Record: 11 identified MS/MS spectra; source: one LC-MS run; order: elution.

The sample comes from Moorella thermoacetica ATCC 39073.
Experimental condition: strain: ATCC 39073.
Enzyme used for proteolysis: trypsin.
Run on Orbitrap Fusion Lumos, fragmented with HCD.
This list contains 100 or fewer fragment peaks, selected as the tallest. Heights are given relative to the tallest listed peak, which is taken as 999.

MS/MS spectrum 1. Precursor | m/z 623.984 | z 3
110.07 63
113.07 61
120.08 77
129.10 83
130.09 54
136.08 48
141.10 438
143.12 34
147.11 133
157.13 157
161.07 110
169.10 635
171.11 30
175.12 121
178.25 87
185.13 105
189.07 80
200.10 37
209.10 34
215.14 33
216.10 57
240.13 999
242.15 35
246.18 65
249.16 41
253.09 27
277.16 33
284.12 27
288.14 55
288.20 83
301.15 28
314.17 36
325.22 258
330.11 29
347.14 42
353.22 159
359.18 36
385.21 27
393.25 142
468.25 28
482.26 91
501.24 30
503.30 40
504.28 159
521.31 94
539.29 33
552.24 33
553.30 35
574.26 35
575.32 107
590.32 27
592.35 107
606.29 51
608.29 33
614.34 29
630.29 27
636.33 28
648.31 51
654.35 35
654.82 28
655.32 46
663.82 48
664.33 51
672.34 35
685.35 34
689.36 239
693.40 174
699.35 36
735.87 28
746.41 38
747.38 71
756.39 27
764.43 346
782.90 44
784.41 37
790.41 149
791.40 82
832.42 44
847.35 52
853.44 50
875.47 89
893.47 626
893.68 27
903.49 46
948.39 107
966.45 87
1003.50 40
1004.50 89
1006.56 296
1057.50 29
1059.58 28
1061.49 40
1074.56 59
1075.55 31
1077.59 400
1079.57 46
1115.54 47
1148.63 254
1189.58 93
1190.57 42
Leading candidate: GMVAIAHN[+0.9840]GNLTNASELR with an M+1 precursor, 85% or GMVAIAHNGN[+0.9840]LTNASELR with an M+1 precursor, 5%
Labelled peaks for the first candidate: immonium H 110.07 | a_2 161.07 | y_1 175.12 | b_2 189.07 | b_3 288.14 | y_2 288.20 | b_4 359.18 | y_4 504.28 | y_5 575.32 | y_12-18(2+) 654.82 | y_12-17(2+) 655.32 | y_12(2+) 663.82 | y_12(2+) iso1 664.33 | y_6-17 672.34 | y_6 689.36 | y_13(2+) 699.35 | y_14-17(2+) 747.38 | y_15-17(2+) 782.90 | y_7 790.41 | y_15(2+) 791.40 | y_16-17(2+) 832.42 | y_8 903.49 | b_10 966.45 | y_10 1074.56 | y_11 1189.58

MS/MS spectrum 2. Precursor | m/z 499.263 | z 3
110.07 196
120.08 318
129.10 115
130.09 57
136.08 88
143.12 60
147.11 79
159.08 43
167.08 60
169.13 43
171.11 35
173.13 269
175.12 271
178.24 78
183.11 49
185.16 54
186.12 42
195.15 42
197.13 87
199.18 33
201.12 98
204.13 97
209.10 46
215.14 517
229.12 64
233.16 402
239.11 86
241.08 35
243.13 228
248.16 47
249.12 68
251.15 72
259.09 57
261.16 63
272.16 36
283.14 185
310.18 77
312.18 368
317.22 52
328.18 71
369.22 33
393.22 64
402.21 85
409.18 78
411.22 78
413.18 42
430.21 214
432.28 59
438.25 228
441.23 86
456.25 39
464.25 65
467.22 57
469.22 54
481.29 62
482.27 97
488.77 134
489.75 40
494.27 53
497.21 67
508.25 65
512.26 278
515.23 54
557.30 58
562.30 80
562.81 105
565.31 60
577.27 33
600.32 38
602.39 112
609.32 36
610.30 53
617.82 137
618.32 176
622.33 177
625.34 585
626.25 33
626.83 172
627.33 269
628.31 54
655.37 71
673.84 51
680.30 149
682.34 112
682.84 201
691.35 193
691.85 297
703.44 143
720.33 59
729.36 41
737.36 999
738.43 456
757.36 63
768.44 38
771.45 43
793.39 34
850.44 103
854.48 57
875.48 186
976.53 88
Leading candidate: LEEFTHLLAEHR with an M+1 precursor, 99%
Labelled peaks: immonium H 110.07 | immonium F 120.08 | y_1 175.12 | a_2 215.14 | int TH 239.11 | b_2 243.13 | int FT 249.12 | int HL 251.15 | y_2 312.18 | y_7(2+) 438.25 | y_8(2+) 488.77 | y_4 512.26 | int EFTH 515.23 | y_9(2+) 562.30 | y_9(2+) iso1 562.81 | y_10-18(2+) 617.82 | y_10-18(2+) iso1 618.32 | y_5 625.34 | y_10(2+) 626.83 | y_11-18(2+) 682.34 | y_11-18(2+) iso1 682.84 | y_11(2+) 691.35 | y_11(2+) iso1 691.85 | a_6 729.36 | y_6 738.43 | b_6 757.36 | y_7 875.48 | y_8 976.53

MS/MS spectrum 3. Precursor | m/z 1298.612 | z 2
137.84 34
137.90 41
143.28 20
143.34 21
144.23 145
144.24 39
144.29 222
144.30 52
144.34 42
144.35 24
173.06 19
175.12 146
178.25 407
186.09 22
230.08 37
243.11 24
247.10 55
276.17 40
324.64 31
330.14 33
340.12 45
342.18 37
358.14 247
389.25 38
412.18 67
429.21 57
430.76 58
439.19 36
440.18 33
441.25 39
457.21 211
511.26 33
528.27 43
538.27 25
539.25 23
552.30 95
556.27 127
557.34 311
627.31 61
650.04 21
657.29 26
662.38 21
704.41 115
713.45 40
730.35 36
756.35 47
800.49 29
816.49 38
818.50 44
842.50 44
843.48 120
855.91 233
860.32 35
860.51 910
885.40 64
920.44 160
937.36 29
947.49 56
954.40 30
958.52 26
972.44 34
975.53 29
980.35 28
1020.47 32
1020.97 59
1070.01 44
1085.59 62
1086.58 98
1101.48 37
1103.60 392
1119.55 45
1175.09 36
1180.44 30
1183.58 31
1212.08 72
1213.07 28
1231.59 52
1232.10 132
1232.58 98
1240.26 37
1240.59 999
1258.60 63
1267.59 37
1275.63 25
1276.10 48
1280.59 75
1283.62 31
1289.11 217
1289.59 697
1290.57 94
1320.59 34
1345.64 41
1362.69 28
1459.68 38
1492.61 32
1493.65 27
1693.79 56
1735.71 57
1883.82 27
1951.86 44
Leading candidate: DGGQVVAEESFNSGDQDFRPALTR with an M+1 precursor, 99%
Labelled peaks: b_2 173.06 | y_1 175.12 | int GQ 186.09 | b_3 230.08 | int GGQ 243.11 | y_2 276.17 | a_4 330.14 | b_4-18 340.12 | int GGQV 342.18 | b_4 358.14 | y_3 389.25 | a_5 429.21 | b_5-18 439.19 | b_5-17 440.18 | b_5 457.21 | b_6-18 538.27 | b_6-17 539.25 | b_6 556.27 | y_5 557.34 | b_7 627.31 | y_6 713.45 | y_13-17(2+) 730.35 | b_8 756.35 | y_7-18 842.50 | y_7-17 843.48 | y_15(2+) 855.91 | y_7 860.51 | b_9 885.40 | y_16(2+) 920.44 | b_10-18 954.40 | y_8-17 958.52 | b_10 972.44 | y_8 975.53 | y_18(2+) 1020.47 | y_18(2+) iso1 1020.97 | y_19(2+) 1070.01 | y_9-18 1085.59 | y_9-17 1086.58 | b_11-18 1101.48 | y_9 1103.60 | y_20(2+) 1119.55 | y_21(2+) 1183.58 | y_22(2+) 1212.08 | y_23-18(2+) 1231.59 | y_23-17(2+) 1232.10 | y_23(2+) 1240.59 | y_11-17 1258.60 | y_11 1275.63 | prec-18(2+) 1289.11 | prec-17(2+) 1289.59 | b_13 1320.59 | y_12-17 1345.64 | y_12 1362.69 | y_13-17 1459.68 | b_15 1492.61 | y_15-17 1693.79 | b_17 1735.71 | y_17-17 1951.86

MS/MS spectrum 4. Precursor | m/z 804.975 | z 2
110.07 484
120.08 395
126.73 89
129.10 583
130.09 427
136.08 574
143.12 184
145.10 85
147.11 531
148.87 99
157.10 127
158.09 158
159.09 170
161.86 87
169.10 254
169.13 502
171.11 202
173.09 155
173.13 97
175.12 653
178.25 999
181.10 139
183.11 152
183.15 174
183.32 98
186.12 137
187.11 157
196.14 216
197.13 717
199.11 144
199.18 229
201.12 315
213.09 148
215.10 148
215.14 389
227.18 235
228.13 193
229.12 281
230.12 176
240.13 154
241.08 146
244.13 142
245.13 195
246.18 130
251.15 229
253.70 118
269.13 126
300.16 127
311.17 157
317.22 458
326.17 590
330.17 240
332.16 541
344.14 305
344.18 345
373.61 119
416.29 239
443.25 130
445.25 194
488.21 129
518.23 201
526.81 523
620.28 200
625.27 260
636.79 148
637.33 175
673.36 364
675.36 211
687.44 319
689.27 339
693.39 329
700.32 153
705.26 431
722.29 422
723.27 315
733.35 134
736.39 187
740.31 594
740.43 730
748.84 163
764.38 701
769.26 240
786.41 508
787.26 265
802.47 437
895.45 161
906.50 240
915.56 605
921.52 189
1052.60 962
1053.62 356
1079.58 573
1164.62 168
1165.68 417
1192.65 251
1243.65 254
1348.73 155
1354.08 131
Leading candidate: LTEVLHLDTGIVGIK with an M+1 precursor, 99%
Labelled peaks: immonium H 110.07 | y_1-18 129.10 | y_1-17 130.09 | y_1 147.11 | b_2-18 197.13 | b_2 215.14 | y_3 317.22 | b_3-18 326.17 | int TEV 330.17 | b_3 344.18 | y_4 416.29 | b_4 443.25 | y_10(2+) 526.81 | y_7 687.44 | b_6 693.39 | y_8 802.47 | y_9 915.56 | b_8 921.52 | y_10 1052.60 | b_10 1079.58 | y_11 1165.68 | b_11 1192.65 | b_13 1348.73

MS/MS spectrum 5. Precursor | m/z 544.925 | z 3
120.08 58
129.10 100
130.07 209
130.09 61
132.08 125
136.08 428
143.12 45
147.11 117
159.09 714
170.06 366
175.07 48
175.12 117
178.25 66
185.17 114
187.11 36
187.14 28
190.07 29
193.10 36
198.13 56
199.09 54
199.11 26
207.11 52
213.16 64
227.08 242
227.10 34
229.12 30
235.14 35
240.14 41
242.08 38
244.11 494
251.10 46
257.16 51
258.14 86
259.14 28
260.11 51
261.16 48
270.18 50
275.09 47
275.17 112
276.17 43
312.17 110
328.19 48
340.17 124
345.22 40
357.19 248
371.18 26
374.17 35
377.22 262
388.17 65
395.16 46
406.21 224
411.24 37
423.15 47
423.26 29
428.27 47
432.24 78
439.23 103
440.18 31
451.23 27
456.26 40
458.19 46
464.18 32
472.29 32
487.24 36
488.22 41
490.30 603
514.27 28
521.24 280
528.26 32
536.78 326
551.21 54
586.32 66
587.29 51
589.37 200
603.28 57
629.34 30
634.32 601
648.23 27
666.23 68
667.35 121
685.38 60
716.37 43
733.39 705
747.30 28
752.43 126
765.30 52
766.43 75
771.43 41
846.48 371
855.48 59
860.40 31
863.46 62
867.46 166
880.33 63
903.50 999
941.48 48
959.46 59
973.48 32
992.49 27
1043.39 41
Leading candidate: DSGYQDVDYVLTTR with an M+1 precursor, 99%
Labelled peaks: immonium Y 136.08 | a_2 175.07 | y_1 175.12 | b_3-18 242.08 | y_2-17 259.14 | y_2 276.17 | y_3 377.22 | a_4 395.16 | b_4 423.15 | int QDVD 458.19 | int GYQD 464.18 | y_4-18 472.29 | y_4 490.30 | b_5 551.21 | y_5 589.37 | b_6-18 648.23 | b_6 666.23 | y_6 752.43 | b_7 765.30 | y_7 867.46 | b_8 880.33 | b_9 1043.39

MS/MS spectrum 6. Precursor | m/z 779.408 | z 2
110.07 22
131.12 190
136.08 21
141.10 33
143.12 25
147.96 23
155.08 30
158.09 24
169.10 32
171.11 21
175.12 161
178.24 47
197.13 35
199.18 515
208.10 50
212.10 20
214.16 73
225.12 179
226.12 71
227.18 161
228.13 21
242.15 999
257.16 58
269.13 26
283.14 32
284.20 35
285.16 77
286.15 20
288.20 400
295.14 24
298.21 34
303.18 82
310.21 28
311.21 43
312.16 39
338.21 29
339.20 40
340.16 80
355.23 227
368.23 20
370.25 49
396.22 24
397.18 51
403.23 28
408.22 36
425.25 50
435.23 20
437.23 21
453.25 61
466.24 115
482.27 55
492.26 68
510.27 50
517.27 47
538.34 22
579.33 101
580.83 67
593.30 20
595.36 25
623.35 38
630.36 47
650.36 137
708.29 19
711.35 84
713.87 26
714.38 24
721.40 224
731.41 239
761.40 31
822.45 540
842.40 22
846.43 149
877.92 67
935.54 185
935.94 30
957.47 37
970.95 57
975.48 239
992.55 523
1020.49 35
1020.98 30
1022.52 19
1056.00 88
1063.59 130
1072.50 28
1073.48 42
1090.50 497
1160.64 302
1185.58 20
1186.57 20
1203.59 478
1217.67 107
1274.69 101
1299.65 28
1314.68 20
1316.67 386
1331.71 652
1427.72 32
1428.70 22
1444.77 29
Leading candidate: LQIIDEDTLNDLR, 99%
Labelled peaks: y_1-17 158.09 | y_1 175.12 | int II-28 199.18 | a_2 214.16 | b_2-17 225.12 | int II 227.18 | int LN 228.13 | b_2 242.15 | y_2 288.20 | b_3-17 338.21 | b_3 355.23 | y_3 403.23 | y_4 517.27 | y_5 630.36 | y_6-17 714.38 | y_6 731.41 | y_7 846.43 | y_8-18 957.47 | y_8 975.48 | y_9-17 1073.48 | y_9 1090.50 | y_10-18 1185.58 | y_10-17 1186.57 | y_10 1203.59 | y_11-17 1299.65 | y_11 1316.67

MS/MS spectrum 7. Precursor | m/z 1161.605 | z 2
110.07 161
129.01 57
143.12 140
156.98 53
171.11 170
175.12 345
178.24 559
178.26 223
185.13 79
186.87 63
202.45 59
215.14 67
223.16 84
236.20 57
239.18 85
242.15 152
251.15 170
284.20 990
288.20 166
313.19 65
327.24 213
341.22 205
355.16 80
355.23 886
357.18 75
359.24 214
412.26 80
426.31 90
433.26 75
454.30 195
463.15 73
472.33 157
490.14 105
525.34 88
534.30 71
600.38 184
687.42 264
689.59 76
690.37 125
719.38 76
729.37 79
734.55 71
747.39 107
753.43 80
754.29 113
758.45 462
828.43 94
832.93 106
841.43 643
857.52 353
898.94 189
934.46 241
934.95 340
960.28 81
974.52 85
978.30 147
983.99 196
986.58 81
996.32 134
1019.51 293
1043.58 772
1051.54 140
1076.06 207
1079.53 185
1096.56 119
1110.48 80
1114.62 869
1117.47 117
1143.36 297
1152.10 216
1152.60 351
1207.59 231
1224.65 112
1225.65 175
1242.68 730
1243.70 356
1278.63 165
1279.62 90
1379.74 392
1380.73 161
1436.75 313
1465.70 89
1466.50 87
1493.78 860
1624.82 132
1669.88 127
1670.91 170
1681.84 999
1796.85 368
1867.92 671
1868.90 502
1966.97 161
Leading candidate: GLLAVADGMGGHQAGEVASQLALR with an M+1 precursor, 99%
Labelled peaks: immonium H 110.07 | a_2 143.12 | b_2 171.11 | y_1 175.12 | int LA 185.13 | int QL 242.15 | b_3 284.20 | y_2 288.20 | int QLA 313.19 | a_4 327.24 | b_4 355.23 | y_3 359.24 | b_5 454.30 | y_4 472.33 | b_6 525.34 | y_5 600.38 | y_6 687.42 | y_13(2+) 690.37 | y_15(2+) 747.39 | y_7 758.45 | b_9 828.43 | y_17(2+) 841.43 | y_8 857.52 | y_18(2+) 898.94 | y_19(2+) 934.46 | y_20(2+) 983.99 | y_21(2+) 1019.51 | y_10 1043.58 | a_12 1051.54 | y_22(2+) 1076.06 | b_12 1079.53 | y_11 1114.62 | prec-18(2+) 1152.10 | prec-17(2+) 1152.60 | b_13 1207.59 | y_12-18 1224.65 | y_12-17 1225.65 | y_12 1242.68 | b_14 1278.63 | y_13 1379.74 | y_14 1436.75 | y_15 1493.78 | y_16 1624.82 | y_17 1681.84 | y_18 1796.85 | y_19 1867.92 | y_20 1966.97

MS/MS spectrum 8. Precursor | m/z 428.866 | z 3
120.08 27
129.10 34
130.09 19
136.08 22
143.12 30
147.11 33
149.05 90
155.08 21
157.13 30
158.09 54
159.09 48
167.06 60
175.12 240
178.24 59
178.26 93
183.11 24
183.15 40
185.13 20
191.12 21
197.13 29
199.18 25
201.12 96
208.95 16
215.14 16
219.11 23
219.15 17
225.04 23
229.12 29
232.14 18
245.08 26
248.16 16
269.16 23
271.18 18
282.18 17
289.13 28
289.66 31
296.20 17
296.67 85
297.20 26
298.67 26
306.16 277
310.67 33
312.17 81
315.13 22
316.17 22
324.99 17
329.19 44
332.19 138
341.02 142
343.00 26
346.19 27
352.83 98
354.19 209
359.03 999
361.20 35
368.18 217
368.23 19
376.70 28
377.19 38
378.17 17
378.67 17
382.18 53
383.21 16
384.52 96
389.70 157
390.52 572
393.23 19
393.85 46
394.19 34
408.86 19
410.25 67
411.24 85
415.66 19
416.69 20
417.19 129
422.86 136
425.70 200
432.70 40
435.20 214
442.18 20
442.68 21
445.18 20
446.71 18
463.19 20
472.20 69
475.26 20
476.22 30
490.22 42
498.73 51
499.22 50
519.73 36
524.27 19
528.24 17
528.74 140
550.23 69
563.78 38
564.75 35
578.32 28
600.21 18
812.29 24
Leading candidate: DLLLLEDEMR and a calcium ion in place of two protons (+37.947 Da), position not fixed by the fragments, 90%
Labelled peaks: y_1-17 158.09 | y_1 175.12 | a_2 201.12 | b_2 229.12 | y_2-17 289.13 | y_2 306.16 | y_7(3+) 315.13 | y_8(3+) 352.83 | y_9(3+) 390.52 | y_6(2+) 415.66 | y_3-18 417.19 | prec-18(3+) 422.86 | y_3 435.20 | y_7-18(2+) 463.19 | y_7(2+) 472.20 | y_8-18(2+) 519.73 | y_8(2+) 528.74 | y_4 550.23 | y_6-18 812.29

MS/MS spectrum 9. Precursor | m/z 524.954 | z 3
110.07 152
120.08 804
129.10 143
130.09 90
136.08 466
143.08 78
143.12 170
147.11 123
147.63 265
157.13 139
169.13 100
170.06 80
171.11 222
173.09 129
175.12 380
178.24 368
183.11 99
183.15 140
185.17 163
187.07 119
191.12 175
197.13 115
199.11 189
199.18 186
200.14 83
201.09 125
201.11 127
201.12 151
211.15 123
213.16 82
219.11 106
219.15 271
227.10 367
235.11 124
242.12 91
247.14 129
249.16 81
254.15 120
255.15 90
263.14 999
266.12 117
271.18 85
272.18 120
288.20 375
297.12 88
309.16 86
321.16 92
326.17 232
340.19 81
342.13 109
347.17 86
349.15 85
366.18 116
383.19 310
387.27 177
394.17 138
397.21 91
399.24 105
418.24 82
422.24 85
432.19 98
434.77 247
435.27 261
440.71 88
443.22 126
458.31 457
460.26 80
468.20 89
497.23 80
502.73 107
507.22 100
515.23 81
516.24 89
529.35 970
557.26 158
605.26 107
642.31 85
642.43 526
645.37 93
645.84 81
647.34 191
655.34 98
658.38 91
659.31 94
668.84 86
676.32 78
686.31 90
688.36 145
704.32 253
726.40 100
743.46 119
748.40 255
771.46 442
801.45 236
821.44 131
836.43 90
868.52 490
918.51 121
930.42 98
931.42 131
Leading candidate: VAAEEGFPEIAAVLR with an M+1 precursor, 99%
Labelled peaks: immonium F 120.08 | a_2 143.12 | b_2 171.11 | y_1 175.12 | y_2-17 271.18 | y_2 288.20 | int PEI 340.19 | y_3 387.27 | y_8(2+) 434.77 | y_8(2+) iso1 435.27 | y_4 458.31 | y_5 529.35 | b_6 557.26 | y_6 642.43 | b_7-18 686.31 | b_7 704.32 | y_7 771.46 | y_8 868.52 | b_9 930.42 | b_9 iso1 931.42

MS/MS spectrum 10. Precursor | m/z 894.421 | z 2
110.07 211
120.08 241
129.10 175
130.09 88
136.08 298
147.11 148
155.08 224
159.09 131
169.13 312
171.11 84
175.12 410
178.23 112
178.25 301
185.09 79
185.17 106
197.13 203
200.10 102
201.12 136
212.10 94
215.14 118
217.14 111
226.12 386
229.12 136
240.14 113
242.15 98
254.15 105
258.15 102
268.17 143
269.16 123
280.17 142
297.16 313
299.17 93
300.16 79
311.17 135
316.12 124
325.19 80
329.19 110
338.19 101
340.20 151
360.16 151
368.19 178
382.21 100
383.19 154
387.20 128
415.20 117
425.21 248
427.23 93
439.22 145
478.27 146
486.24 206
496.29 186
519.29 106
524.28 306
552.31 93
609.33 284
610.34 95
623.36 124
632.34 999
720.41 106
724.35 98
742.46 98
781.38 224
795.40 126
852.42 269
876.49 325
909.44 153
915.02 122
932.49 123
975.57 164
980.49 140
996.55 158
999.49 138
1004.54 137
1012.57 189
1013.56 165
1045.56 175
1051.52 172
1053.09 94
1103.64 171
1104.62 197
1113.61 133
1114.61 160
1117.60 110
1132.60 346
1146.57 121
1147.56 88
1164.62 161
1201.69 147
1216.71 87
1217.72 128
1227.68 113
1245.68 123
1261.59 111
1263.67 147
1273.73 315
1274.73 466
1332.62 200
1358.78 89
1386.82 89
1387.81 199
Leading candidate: GSNPVADFFAGDGLYEK with an M+1 precursor, 90%
Labelled peaks: immonium F 120.08 | y_1-18 129.10 | y_1-17 130.09 | immonium Y 136.08 | y_1 147.11 | y_2-18 258.15 | y_3 439.22 | y_4 552.31 | y_5 609.33 | y_6 724.35 | y_7 781.38 | y_8 852.42 | y_9 999.49 | y_10 1146.57 | y_11 1261.59 | y_12 1332.62

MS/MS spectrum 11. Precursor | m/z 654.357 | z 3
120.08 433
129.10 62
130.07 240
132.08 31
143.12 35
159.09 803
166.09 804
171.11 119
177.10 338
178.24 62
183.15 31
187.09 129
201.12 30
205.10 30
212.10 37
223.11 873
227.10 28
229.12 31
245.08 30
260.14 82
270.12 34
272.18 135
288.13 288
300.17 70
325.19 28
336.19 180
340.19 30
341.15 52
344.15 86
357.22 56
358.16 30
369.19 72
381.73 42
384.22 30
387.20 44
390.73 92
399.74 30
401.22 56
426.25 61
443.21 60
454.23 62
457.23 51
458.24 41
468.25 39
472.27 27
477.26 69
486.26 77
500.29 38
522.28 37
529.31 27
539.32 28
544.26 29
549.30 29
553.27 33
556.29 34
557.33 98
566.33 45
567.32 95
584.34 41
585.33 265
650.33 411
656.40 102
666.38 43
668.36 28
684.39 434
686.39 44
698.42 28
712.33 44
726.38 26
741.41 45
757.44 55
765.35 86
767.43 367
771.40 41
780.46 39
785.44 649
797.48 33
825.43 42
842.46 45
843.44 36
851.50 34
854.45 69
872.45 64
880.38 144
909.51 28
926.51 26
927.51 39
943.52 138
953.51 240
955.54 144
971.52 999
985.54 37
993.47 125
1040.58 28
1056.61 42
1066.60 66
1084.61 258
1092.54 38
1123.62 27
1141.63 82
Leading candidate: QAAVTILTAVLDDPTGYGR, 85%
Labelled peaks: b_5-17 454.23 | y_5 553.27 | b_6-18 566.33 | b_6-17 567.32 | b_6 584.34 | y_6 650.33 | y_7 765.35 | b_8-18 780.46 | b_9-18 851.50 | y_8 880.38 | y_9 993.47 | y_10 1092.54